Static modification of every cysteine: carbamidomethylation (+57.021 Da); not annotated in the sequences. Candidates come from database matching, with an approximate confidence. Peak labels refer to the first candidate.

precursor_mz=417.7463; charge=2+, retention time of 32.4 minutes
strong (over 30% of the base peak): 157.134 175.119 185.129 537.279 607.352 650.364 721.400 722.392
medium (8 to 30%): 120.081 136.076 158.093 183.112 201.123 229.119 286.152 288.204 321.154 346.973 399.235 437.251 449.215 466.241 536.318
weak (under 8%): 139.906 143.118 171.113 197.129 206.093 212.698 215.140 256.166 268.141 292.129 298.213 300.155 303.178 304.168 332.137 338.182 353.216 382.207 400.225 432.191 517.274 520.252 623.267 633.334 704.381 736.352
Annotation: y1 = 175.119; y2 = 303.178; y3 = 466.241; y4 = 537.279; y5 = 650.364; y6 = 721.400; b2 = 185.129; b3 = 298.213; y1-NH3 = 158.093; y2-NH3 = 286.152; y3-NH3 = 449.215; y4-NH3 = 520.252; y5-NH3 = 633.334; y6-NH3 = 704.381; a2 = 157.134; int. ALA = 256.166; int. YQ = 292.129; imm. Y = 136.076
Likeliest peptide: IALAYQR, probability 0.70; IAIAYQR, probability 0.25
I/L variants: identical fragment masses.
Measured neutral mass: 833.478 Da

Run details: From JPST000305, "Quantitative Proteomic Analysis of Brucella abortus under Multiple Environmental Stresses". The sample derives from Brucella abortus. Proteins were subjected to digestion with trypsin. The instrument used was Q Exactive.